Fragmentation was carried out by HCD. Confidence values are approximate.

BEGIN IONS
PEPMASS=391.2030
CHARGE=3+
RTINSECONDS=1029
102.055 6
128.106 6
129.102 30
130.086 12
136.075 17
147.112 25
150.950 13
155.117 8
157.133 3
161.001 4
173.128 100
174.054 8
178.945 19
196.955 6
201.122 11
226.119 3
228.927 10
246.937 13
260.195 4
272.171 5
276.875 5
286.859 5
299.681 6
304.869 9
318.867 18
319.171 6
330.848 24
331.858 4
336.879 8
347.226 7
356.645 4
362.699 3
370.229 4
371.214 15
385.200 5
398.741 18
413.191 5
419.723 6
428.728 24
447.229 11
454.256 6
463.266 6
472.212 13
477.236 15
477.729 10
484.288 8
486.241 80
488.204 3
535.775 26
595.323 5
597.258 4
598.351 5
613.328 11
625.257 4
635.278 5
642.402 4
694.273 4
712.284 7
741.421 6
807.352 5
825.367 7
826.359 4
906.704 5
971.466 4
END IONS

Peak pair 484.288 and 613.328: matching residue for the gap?
The match is glutamate (E): gap 129.040, residue mass 129.043.

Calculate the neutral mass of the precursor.
Take the m/z, subtract 1.00728, multiply what remains by 3, and you get 1170.587 Da.

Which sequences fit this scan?
TVDDKEHSIK
Confidence: almost certain, 99%
Alternatives: none found

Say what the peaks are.
mz,ion
102.06,immonium E
129.10,y1-H2O
130.09,y1-NH3
147.11,y1
173.13,a2
201.12,b2
260.20,y2
347.23,y3
362.70,y6-NH3(2+)
371.21,y6(2+)
385.20,precursor-H2O(3+)
413.19,b7(2+)
419.72,y7-H2O(2+)
428.73,y7(2+)
477.24,y8-H2O(2+)
477.73,y8-NH3(2+)
484.29,y4
486.24,y8(2+)
535.78,y9(2+)
595.32,y5-H2O
613.33,y5
741.42,y6
807.35,b7-H2O
825.37,b7
971.47,y8

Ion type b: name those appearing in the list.
b2 and b7.

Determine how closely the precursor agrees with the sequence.
Theory gives m/z 391.2033; the error is then -0.8 ppm.